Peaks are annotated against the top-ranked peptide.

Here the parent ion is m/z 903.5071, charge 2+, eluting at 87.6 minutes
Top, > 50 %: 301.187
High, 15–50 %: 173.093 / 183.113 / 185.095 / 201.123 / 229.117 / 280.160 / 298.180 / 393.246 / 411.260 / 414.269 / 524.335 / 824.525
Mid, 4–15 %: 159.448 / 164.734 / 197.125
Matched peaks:
| m/z | ion |
|---|---|
| 301.187 | y3 +PGK |
| 414.269 | y4 +L |
| 824.525 | y8 |
| 229.117 | b2 +EV |
| 201.123 | a2 |
| 173.093 | int(AT) |
| 411.260 | int(LPVT) |
Sequence: EVATTGYFLPVTLLPGK (90%)
Elemental formula: C86H136N18O24 | Precursor error: +1.2 ppm | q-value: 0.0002 | Source protein: Sucrose operon repressor (scrR, A0A0H2ZNG0) | Protein's organism: Streptococcus pneumoniae | Neutral mass: 1805.000 Da | Order not fixed by the main ion series: E1-V2, A3-L9, P10-L13, P15-K17

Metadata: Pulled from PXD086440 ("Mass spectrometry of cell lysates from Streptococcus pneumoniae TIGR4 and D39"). The study covers Streptococcus pneumoniae TIGR4 and Streptococcus pneumoniae D39. Proteins were cut into peptides with trypsin. The measurements were made on Q Exactive HF.